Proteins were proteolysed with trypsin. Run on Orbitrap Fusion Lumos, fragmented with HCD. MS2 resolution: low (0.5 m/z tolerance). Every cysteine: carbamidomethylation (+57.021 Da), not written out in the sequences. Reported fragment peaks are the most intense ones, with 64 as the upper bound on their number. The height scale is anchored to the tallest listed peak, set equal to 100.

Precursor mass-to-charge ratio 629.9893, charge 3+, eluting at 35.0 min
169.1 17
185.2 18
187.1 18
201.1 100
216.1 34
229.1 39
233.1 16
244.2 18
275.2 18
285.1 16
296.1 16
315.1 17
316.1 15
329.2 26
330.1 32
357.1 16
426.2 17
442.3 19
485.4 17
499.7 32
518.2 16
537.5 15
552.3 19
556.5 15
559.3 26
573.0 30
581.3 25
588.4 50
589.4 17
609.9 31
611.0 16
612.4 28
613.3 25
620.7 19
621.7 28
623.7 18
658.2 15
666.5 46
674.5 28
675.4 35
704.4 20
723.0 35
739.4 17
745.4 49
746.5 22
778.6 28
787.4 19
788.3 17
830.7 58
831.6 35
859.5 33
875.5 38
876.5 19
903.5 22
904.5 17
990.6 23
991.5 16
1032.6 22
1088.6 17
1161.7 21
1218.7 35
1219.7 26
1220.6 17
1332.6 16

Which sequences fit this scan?
DLSQIIGEEDLSPTDKK (very strong, 99%)

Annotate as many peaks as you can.
a2 201.1
b2 229.1
y2 275.2
b4-H2O 426.2
y10++ 581.3
y5 588.4
y5 isotope 589.4
y11++ 609.9
y12++ 666.5
y6 675.4
y13++ 723.0
y14++ 787.4
y15++ 830.7
y8 903.5
y9 1032.6
y10 1161.7
y11 1218.7
y11 isotope 1219.7

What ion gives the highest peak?
The signal at m/z 201.1 corresponds to a2, namely the first 2 residues (DL), charge 1+, minus CO.

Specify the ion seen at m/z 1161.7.
You are looking at y10 at m/z 1161.7, which corresponds to the last 10 residues (EEDLSPTDKK), charge 1+.